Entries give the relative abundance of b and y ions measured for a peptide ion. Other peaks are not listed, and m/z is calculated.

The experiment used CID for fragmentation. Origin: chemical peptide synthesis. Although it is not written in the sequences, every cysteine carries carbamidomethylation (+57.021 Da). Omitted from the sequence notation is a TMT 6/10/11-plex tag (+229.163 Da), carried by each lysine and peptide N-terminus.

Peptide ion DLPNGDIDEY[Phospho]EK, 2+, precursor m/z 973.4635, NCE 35
(345.1971, 519) b1; (376.2757, 210) y1; (458.2812, 569) b2; (505.3183, 80) y2; (555.3340, 30) b3; (669.3769, 170) b4; (696.3001, 10) y9^2+; (726.3984, 60) b5
(744.8265, 130) y10^2+; (748.3480, 170) y3; (801.3685, 90) y11^2+; (841.4253, 999) b6; (877.3906, 210) y4; (954.5094, 260) b7; (992.4175, 200) y5; (1069.5364, 709) b8
(1105.5016, 779) y6; (1198.5789, 170) b9; (1220.5286, 80) y7; (1277.5500, 190) y8; (1391.5929, 190) y9; (1441.6085, 30) b10; (1488.6456, 639) y10; (1570.6511, 130) b11
(1601.7297, 270) y11

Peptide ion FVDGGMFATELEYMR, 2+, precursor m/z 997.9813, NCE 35
(377.2386, 220) b1; (469.2228, 130) y3; (471.2235, 10) y7^2+; (476.3070, 150) b2; (591.3340, 999) b3; (598.2654, 30) y4; (648.3555, 50) b4; (705.3769, 120) b5
(711.3494, 230) y5; (760.3314, 10) y13^2+; (809.8657, 40) y14^2+; (836.4174, 230) b6; (840.3920, 50) y6; (941.4397, 90) y7; (983.4858, 120) b7; (1012.4768, 90) y8
(1054.5229, 130) b8; (1155.5706, 60) b9; (1159.5452, 120) y9; (1284.6132, 130) b10; (1290.5857, 50) y10; (1347.6072, 60) y11; (1397.6973, 50) b11; (1404.6287, 939) y12
(1519.6555, 180) y13; (1526.7399, 110) b12; (1618.7240, 130) y14; (1689.8032, 30) b13; (1820.8436, 40) b14

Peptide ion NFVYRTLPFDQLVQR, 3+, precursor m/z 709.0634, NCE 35
(303.1775, 10) y2; (344.2131, 20) b1; (402.2459, 10) y3; (455.2608, 50) b5^2+; (491.2816, 60) b2; (501.7720, 30) y8^2+; (505.7847, 50) b6^2+; (515.3300, 20) y4
(562.3267, 80) b7^2+; (590.3500, 80) b3; (608.8379, 10) y10^2+; (610.8531, 20) b8^2+; (643.3886, 440) y5; (684.3873, 40) b9^2+; (741.9008, 999) b10^2+; (753.4133, 40) b4
(758.4155, 40) y6; (768.4201, 10) y12^2+; (805.9301, 200) b11^2+; (817.9543, 20) y13^2+; (862.4721, 200) b12^2+; (891.4885, 60) y14^2+; (905.4839, 30) y7; (912.0063, 120) b13^2+
(976.0356, 80) b14^2+; (1002.5367, 190) y8; (1115.6207, 20) y9; (1123.6461, 20) b7; (1216.6685, 30) y10

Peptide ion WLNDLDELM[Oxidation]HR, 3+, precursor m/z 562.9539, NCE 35
(175.1190, 43) y1; (230.1103, 58) y3^2+; (286.6523, 58) y4^2+; (312.1779, 145) y2; (351.1736, 101) y5^2+; (408.6871, 159) y6^2+; (416.2495, 101) b1; (459.2133, 261) y3
(465.2291, 376) y7^2+; (522.7426, 58) y8^2+; (529.3336, 217) b2; (572.2973, 188) y4; (643.3765, 159) b3; (701.3399, 246) y5; (756.8713, 58) b10^2+; (758.4034, 999) b4
(816.3669, 565) y6; (871.4875, 188) b5; (929.4509, 29) y7; (986.5145, 203) b6; (1115.5570, 130) b7; (1375.6765, 14) b9

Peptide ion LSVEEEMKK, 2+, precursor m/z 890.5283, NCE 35
(343.2543, 350) b1; (376.2757, 390) y1; (430.2863, 410) b2; (497.3120, 180) y4^2+; (529.3547, 320) b3; (561.8333, 330) y5^2+; (626.3546, 150) y6^2+; (658.3973, 759) b4
(675.8888, 210) y7^2+; (702.8941, 360) b8^2+; (719.4048, 729) y8^2+; (733.5336, 539) y2; (787.4399, 729) b5; (864.5741, 889) y3; (916.4825, 759) b6; (993.6167, 689) y4
(1047.5229, 270) b7; (1122.6593, 809) y5; (1251.7019, 739) y6; (1350.7703, 300) y7; (1404.7809, 490) b8; (1437.8024, 999) y8

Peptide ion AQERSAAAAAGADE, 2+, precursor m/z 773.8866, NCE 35
(301.2073, 55) b1; (429.2659, 22) b2; (472.2616, 33) b7^2+; (507.7801, 22) b8^2+; (543.2987, 99) b9^2+; (558.3085, 44) b3; (578.8173, 143) b10^2+; (604.2573, 33) y7
(607.3279, 285) b11^2+; (623.7866, 44) y13^2+; (642.8466, 329) b12^2+; (675.2944, 77) y8; (700.3600, 999) b13^2+; (714.4096, 66) b4; (746.3315, 121) y9; (872.4788, 33) b6
(943.5159, 44) b7; (989.4647, 44) y11; (1014.5530, 33) b8; (1085.5901, 44) b9; (1156.6272, 22) b10; (1246.5658, 11) y13

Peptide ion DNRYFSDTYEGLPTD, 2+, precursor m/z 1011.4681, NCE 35
(332.1452, 110) y3; (345.1971, 90) b1; (445.2293, 10) y4; (564.2696, 220) b7^2+; (614.7935, 20) b8^2+; (615.3412, 30) b3; (631.2933, 10) y6; (696.3251, 80) b9^2+
(760.8464, 390) b10^2+; (778.4045, 20) b4; (789.3571, 929) b11^2+; (794.3567, 10) y7; (839.3732, 10) y14^2+; (845.8992, 999) b12^2+; (894.4255, 80) b13^2+; (895.4044, 60) y8
(925.4730, 60) b5; (944.9494, 170) b14^2+; (1127.5319, 350) b7; (1228.5796, 30) b8; (1391.6429, 50) b9; (1520.6855, 80) b10; (1577.7069, 60) b11; (1677.7391, 100) y14
(1690.7910, 360) b12

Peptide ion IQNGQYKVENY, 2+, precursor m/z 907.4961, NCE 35
(343.2543, 90) b1; (471.3128, 80) b2; (585.3558, 70) b3; (586.8111, 20) y7^2+; (642.3773, 40) b4; (645.8821, 370) b7^2+; (672.3433, 20) y9^2+; (695.4164, 330) b8^2+
(736.3726, 10) y10^2+; (759.9377, 509) b9^2+; (770.4358, 110) b5; (816.9591, 999) b10^2+; (881.4930, 80) y5; (933.4991, 50) b6; (1044.5563, 90) y6; (1172.6149, 20) y7
(1229.6364, 90) y8; (1290.7571, 30) b7; (1343.6793, 90) y9; (1389.8254, 10) b8; (1471.7379, 120) y10

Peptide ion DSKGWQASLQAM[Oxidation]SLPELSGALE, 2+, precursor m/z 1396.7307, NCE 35
(476.2351, 22) y5; (589.3192, 54) y6; (789.4871, 109) b3; (815.4146, 999) y8; (846.5085, 76) b4; (889.4690, 163) b12^2+; (928.4986, 109) y9; (932.9850, 250) b13^2+
(989.5270, 576) b14^2+; (1015.5306, 65) y10; (1032.5879, 195) b5; (1038.0535, 43) b15^2+; (1102.5747, 445) b16^2+; (1159.1167, 271) b17^2+; (1160.6465, 358) b6; (1162.5660, 87) y11
(1181.1198, 43) y20^2+; (1202.6328, 293) b18^2+; (1224.6357, 54) y21^2+; (1231.1436, 130) b19^2+; (1231.6836, 402) b7; (1233.6031, 65) y12; (1266.6621, 640) b20^2+; (1318.7156, 228) b8
(1323.2041, 695) b21^2+; (1361.6617, 65) y13; (1431.7997, 271) b9; (1474.7457, 22) y14; (1559.8582, 467) b10; (1561.7778, 54) y15; (1630.8954, 348) b11; (1632.8149, 43) y16
(1760.8735, 22) y17; (1777.9308, 152) b12; (1864.9628, 141) b13; (1946.9528, 11) y18; (1978.0469, 847) b14